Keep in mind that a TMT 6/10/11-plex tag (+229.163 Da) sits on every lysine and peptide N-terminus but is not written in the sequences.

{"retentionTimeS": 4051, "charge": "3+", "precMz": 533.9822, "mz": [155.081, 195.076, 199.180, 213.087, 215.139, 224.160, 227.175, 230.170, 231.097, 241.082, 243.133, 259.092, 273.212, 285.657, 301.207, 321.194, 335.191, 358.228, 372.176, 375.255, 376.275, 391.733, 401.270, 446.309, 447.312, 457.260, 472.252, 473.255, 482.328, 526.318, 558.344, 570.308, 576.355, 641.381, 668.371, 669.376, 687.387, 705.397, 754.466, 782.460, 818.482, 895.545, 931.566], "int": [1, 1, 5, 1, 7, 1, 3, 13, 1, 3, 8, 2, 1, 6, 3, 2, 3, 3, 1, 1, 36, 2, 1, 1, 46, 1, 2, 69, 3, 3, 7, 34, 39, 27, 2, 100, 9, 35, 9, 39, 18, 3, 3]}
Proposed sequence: AGDPVILEEAK (near certain)
Modified residues: only the fixed ones
Chemical formula: C66[13C]8H124N14[15N]2O22
Calculated monoisotopic mass: 1598.9285 Da
Error: -2.3 ppm
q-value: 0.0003
From protein: Aldo-keto reductase 1B (Ar1, M9PF61)
Fragment matches:
mz,ion
669.376,b5
473.255,b3
447.312,y2
782.460,b6
576.355,y3
376.275,y1
705.397,y4
570.308,b4
641.381,a5
818.482,y5
230.170,tag ion
754.466,a6
687.387,y4-H2O
243.133,int LE
215.139,int LE-CO
558.344,y3-H2O
199.180,int IL-CO
227.175,int IL
358.228,b2
931.566,y6
241.082,int EE-H2O
895.545,b7
301.207,b1
259.092,int EE
224.160,y2 2+
231.097,int EE-CO
372.176,int LEE
213.087,int DP
273.212,a1

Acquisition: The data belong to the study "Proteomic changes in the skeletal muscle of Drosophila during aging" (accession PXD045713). The origin of the sample is Drosophila melanogaster. Conditions of this sample: run type: fraction series; strain: w1118; material: thorax (skeletal muscle), male; mixed conditions: age 1 week and 8 weeks; fraction: 4. Proteins were proteolysed with trypsin. The peptide ions were fragmented by HCD; the mass spectrometer was Orbitrap Fusion.